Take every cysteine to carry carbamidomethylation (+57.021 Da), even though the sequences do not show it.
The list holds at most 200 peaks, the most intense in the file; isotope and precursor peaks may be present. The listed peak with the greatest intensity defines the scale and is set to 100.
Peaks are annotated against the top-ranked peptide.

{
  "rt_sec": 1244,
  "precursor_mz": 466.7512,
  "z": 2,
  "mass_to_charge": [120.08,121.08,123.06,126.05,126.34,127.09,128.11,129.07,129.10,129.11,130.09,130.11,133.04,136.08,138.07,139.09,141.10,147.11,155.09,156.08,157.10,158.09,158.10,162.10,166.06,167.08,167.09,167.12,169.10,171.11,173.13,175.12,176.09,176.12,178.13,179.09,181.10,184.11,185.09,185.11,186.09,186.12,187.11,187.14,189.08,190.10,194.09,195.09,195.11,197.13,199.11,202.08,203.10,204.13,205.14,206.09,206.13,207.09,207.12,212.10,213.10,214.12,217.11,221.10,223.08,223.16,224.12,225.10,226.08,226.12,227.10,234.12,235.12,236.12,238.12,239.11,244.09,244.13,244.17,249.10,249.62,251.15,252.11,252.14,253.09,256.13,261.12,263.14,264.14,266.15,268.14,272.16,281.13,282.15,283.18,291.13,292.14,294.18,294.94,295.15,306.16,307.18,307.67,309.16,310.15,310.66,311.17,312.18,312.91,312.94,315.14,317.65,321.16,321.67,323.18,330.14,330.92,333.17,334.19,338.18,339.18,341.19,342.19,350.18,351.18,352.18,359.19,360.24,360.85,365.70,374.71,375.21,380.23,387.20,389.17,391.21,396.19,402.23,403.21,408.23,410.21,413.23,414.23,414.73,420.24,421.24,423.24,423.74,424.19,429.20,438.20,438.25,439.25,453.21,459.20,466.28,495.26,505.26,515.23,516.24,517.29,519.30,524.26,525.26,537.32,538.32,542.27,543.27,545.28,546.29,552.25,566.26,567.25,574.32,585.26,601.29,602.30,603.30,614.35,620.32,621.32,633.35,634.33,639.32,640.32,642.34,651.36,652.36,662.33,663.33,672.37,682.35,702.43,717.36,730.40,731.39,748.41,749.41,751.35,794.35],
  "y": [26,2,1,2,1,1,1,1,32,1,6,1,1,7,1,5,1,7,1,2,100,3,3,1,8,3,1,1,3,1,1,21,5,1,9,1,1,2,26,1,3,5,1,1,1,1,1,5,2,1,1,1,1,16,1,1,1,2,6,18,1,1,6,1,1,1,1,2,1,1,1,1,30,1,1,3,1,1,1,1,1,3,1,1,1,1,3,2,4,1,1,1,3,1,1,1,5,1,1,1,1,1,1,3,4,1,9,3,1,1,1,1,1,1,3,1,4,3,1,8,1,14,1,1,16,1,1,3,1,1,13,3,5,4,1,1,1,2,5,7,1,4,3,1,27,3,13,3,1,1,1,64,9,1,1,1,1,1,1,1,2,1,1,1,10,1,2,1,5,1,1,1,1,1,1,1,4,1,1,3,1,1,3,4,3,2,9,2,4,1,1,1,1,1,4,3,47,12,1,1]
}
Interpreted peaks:
* 157.10 = a2
* 438.25 = y4
* 748.41 = y7
* 129.10 = y1-H2O
* 235.12 = internal PH
* 420.24 = y4-H2O
* 185.09 = b2
* 212.10 = internal PN
* 204.13 = y2
* 341.19 = y3
* 423.24 = y8++
* 374.71 = y7++
* 749.41 = y7 iso1
* 537.32 = y5
* 439.25 = y4 iso1
* 311.17 = internal PNV
* 651.36 = y6
* 147.11 = y1
* 408.23 = internal PPNV
* 130.09 = y1-NH3
* 207.12 = internal PH-CO
* 292.14 = internal PHG
* 186.12 = y2-H2O
* 195.09 = internal HG
* 545.28 = internal PNVPH
* 264.14 = b3-H2O
* 602.30 = internal PNVPHG
* 423.74 = y8++ iso1
* 731.39 = y7-NH3
* 323.18 = y3-H2O
* 158.10 = a2 iso1
* 375.21 = y7++ iso1
* 634.33 = y6-NH3
* 312.18 = internal PNV iso1
* 167.08 = b2-H2O
* 421.24 = y4-H2O iso1
* 309.16 = internal PPN
* 184.11 = internal PN-CO
* 195.11 = internal PP
* 652.36 = y6 iso1
* 642.34 = internal PPNVPH
* 187.11 = y2-NH3
* 342.19 = y3 iso1
* 236.12 = internal PH iso1
* 197.13 = internal VP
* 538.32 = y5 iso1
* 396.19 = b4
* 334.19 = internal VPH
* 282.15 = b3
* 130.11 = y1-H2O iso1
* 546.29 = internal PNVPH iso1
* 167.12 = internal PP-CO
* 205.14 = y2 iso1
* 214.12 = internal NV
* 495.26 = b5
* 167.09 = internal HG-CO
Sequences that fit:
1. SPPNVPHGK: 99%
Mods: none | Formula: C41H65N13O12 | Theoretical neutral mass: 931.4876 Da | Measured neutral mass: 931.488 Da

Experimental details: The peptides come from proteins digested with trypsin. Mass spectrometer Q Exactive, fragmentation HCD.